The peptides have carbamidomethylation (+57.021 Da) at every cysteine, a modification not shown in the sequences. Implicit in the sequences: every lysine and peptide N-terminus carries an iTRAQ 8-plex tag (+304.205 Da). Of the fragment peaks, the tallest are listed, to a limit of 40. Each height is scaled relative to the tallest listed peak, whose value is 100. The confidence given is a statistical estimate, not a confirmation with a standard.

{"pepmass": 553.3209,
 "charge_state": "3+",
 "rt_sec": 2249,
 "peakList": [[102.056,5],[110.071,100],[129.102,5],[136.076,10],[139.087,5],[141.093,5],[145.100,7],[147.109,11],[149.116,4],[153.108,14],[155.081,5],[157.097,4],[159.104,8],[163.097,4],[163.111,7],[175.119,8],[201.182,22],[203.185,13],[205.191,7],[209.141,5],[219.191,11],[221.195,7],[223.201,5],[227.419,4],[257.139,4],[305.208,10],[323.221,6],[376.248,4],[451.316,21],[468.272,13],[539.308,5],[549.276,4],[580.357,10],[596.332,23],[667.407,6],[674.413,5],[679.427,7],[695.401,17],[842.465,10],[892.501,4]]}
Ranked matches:
1. YAGVFHVEK - almost certain, 99%
Mods: only the fixed ones | Monoisotopic mass: 1656.9449 Da | Intensity explained: 55% | Bond coverage: 8 of 8 | Residues whose order the peaks leave open: none
Labelled peaks:
- imm. H, 110.071
- b3, 596.332
- y1, 451.316
- b4, 695.401
- b1, 468.272
- y2, 580.357
- b5, 842.465
- imm. Y, 136.076
- y3, 679.427
- a4, 667.407
- imm. E, 102.056
- int. GV-CO, 129.102
- b2, 539.308
- int. GV, 157.097

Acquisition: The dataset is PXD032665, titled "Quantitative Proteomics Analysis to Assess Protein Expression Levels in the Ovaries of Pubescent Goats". Material from Capra hircus was analysed. Experimental condition: strain: Anhui white goat; material: ovary; itraq mix: prepubertal and pubertal ovaries. The protease used was trypsin. The mass spectrometer used for acquisition was Q Exactive HF.